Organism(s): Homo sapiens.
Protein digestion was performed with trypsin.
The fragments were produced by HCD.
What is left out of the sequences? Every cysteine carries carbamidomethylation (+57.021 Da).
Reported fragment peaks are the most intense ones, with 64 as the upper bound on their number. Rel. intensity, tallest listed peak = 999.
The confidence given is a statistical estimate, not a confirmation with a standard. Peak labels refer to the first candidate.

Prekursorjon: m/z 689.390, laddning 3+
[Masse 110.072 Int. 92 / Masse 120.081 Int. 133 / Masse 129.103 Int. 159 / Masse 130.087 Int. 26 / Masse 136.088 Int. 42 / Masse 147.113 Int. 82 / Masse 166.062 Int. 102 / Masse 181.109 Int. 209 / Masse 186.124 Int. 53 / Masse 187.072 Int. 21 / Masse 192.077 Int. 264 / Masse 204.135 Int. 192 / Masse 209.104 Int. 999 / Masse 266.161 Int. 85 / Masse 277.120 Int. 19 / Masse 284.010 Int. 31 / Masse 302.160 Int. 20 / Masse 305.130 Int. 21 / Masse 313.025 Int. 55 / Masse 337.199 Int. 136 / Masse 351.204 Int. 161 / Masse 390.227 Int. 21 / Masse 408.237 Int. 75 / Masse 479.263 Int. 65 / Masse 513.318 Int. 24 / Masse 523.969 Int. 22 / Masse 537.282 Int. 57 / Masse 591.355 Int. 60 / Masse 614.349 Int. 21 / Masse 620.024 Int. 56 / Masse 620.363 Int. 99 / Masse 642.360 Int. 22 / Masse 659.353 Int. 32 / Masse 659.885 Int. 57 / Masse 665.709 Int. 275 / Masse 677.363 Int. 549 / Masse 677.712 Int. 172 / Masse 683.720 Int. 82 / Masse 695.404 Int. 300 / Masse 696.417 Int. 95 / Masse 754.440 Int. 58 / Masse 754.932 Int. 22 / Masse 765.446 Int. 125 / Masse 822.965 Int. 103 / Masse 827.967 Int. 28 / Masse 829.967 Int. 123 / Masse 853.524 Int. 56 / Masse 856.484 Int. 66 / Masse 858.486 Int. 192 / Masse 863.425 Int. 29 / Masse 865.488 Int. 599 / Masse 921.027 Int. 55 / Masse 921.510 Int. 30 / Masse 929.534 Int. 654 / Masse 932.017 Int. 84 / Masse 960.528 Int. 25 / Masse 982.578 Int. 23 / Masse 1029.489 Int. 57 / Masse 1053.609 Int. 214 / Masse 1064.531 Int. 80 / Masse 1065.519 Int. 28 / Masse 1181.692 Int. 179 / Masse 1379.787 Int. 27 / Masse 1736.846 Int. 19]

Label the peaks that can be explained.
immonium H: 110.072
immonium F: 120.081
y(1)-H2O+: 129.103
y(1)-NH3+: 130.087
y(1)+: 147.113
a(2)+: 181.109
y(2)-H2O+: 186.124
internal EG: 187.072
y(2)+: 204.135
b(2)+: 209.104
internal HK: 266.161
b(3)+: 337.199
y(3)+: 351.204
b(4)-H2O+: 390.227
b(4)+: 408.237
y(5)+: 479.263
b(5)+: 537.282
y(12)-H2O++: 614.349
y(18)+++: 620.024
y(18)+++ M+1: 620.363
y(7)-H2O+: 659.353
y(19)+++: 665.709
y(7)+: 677.363
precursor-NH3+++: 683.720
b(13)++: 695.404
y(15)++: 765.446
b(16)++: 822.965
y(16)++: 829.967
y(17)-H2O++: 856.484
b(17)++: 858.486
y(9)+: 863.425
y(17)++: 865.488
y(18)-NH3++: 921.027
y(18)++: 929.534
b(18)++: 932.017
b(19)++: 960.528

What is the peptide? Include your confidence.
AHKAEGKVRLLADPTGAFGK (98%)